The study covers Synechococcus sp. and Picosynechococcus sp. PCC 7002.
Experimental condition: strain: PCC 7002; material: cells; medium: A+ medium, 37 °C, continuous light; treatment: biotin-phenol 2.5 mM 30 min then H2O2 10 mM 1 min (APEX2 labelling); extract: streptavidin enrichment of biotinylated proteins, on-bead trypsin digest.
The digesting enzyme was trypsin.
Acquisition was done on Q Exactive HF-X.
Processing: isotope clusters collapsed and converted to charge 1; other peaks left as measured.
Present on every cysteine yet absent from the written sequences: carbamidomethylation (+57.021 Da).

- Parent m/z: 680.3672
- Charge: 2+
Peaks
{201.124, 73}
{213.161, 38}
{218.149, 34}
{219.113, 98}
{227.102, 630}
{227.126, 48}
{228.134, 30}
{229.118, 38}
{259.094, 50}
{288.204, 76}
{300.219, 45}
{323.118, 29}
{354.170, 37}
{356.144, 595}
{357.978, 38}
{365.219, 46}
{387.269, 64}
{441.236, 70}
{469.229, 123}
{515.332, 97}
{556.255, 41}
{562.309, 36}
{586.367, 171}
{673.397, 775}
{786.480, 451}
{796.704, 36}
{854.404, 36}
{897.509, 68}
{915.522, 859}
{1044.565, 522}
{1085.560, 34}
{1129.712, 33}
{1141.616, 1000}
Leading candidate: FAPEEISAQVLR [99%]
Modified residues: none; Mass error: +0.3 ppm; Cleavages seen: 9 of 11; Neutral mass: 1358.720 Da; Termini: one end was not made by the enzyme
Peak annotations: y10 at 1141.616 | y8 at 915.522 | y6 at 673.397 | internal-PE at 227.102 | internal-PEE at 356.144 | y9 at 1044.565 | y7 at 786.480 | y5 at 586.367 | internal-PEEI at 469.229 | b2 at 219.113 | y4 at 515.332 | y2 at 288.204 | internal-IS at 201.124 | y8-H2O at 897.509 | y3 at 387.269 | internal-EE at 259.094 | internal-PEEIS at 556.255 | internal-VL at 213.161 | y10-H2O²⁺ at 562.309 | internal-QV at 228.134